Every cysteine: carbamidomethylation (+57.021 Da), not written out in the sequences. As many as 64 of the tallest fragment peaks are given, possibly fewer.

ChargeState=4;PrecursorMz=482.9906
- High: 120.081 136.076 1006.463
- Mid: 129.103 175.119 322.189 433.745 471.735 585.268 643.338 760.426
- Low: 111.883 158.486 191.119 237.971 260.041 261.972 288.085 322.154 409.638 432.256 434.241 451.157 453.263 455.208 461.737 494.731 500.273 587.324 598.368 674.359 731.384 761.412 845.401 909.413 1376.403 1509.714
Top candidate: IKEELFYPSNEEKM[Oxidation]R
Confidence: very likely, 90%
Bond coverage: 6 of 14; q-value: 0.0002; Species: Escherichia coli; Measured neutral mass: 1927.933 Da
Peaks accounted for:
1006.46	y8
136.08	Imm-Y
120.08	Imm-F
175.12	y1
585.27	y9++
760.43	b6
909.41	y7
455.21	y7++
500.27	b4
494.73	y8-H2O++
322.15	y2

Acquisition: The biological source of the sample is Escherichia coli. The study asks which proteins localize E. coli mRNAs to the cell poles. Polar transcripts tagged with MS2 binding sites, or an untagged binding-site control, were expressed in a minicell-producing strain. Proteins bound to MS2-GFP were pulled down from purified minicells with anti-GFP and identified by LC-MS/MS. Digestion of the proteins employed trypsin. Tandem mass spectra were obtained on Q Exactive Plus. Fragments with a clear isotope pattern were recalculated as singly charged ions.